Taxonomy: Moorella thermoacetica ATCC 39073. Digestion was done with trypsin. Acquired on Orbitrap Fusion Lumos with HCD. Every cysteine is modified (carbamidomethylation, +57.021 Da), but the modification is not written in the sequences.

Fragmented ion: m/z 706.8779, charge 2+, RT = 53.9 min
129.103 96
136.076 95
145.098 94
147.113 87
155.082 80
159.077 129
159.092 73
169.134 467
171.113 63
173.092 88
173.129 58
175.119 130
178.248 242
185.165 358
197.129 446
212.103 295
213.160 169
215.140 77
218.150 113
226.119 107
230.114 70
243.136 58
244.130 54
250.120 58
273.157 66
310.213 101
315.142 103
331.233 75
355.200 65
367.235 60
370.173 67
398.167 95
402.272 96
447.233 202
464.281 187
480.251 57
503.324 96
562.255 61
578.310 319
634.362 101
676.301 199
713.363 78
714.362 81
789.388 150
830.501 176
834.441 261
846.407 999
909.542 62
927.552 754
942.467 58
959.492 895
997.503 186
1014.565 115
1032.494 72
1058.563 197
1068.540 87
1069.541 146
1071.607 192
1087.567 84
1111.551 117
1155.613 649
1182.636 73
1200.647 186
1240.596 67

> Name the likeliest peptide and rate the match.
TGVPVIGLNDSGGAR
Estimated probability: 0.99

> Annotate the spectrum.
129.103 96 unassigned
136.076 95 unassigned
145.098 94 unassigned
147.113 87 unassigned
155.082 80 unassigned
159.077 129 b2+
159.092 73 unassigned
169.134 467 unassigned
171.113 63 unassigned
173.092 88 unassigned
173.129 58 unassigned
175.119 130 y1+
178.248 242 unassigned
185.165 358 unassigned
197.129 446 unassigned
212.103 295 unassigned
213.160 169 unassigned
215.140 77 unassigned
218.150 113 unassigned
226.119 107 unassigned
230.114 70 unassigned
243.136 58 unassigned
244.130 54 unassigned
250.120 58 unassigned
273.157 66 unassigned
310.213 101 int PVI
315.142 103 unassigned
331.233 75 unassigned
355.200 65 b4+
367.235 60 int PVIG
370.173 67 unassigned
398.167 95 unassigned
402.272 96 unassigned
447.233 202 y5+
464.281 187 unassigned
480.251 57 y10++
503.324 96 unassigned
562.255 61 y6+
578.310 319 y12++
634.362 101 unassigned
676.301 199 y7+
713.363 78 unassigned
714.362 81 unassigned
789.388 150 y8+
830.501 176 unassigned
834.441 261 unassigned
846.407 999 y9+
909.542 62 unassigned
927.552 754 unassigned
942.467 58 y10-NH3+
959.492 895 y10+
997.503 186 unassigned
1014.565 115 unassigned
1032.494 72 unassigned
1058.563 197 y11+
1068.540 87 unassigned
1069.541 146 unassigned
1071.607 192 unassigned
1087.567 84 unassigned
1111.551 117 unassigned
1155.613 649 y12+
1182.636 73 unassigned
1200.647 186 unassigned
1240.596 67 unassigned
Likely also present: VLEGSPPGLLTTTK, charge 2, m/z 706.91; its peaks: y1+ 147.113, b2+ 213.160, y8+ 830.501, y9+ 927.552, y11+ 1071.607, y12+ 1200.647